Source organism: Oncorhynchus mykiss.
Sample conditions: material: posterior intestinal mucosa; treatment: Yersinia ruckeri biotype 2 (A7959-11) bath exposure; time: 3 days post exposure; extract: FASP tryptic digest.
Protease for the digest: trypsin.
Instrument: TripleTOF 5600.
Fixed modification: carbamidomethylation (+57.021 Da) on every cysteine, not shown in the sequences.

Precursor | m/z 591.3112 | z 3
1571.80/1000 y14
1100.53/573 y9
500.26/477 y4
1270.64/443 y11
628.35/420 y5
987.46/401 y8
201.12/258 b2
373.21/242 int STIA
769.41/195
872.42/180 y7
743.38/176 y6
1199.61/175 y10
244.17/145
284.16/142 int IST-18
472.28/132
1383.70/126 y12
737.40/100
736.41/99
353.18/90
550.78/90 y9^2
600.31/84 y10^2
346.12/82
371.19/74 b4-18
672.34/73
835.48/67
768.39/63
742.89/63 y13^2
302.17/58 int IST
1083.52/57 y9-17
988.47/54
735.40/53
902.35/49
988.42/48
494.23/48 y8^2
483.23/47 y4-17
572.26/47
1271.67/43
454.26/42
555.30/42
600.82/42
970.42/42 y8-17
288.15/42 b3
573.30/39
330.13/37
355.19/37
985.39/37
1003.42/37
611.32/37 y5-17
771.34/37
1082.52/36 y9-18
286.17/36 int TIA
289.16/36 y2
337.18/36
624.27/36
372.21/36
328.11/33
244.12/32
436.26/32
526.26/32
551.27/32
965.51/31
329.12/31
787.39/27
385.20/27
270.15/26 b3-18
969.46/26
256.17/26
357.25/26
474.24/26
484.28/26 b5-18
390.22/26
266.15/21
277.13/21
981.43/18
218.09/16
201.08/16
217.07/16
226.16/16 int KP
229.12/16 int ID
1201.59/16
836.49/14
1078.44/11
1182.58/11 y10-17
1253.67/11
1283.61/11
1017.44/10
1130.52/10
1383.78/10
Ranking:
1) SISTIAVIDEDKPNNR - confident
Bond coverage: 12 of 15 | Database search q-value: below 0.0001 | Neutral mass: 1770.912 Da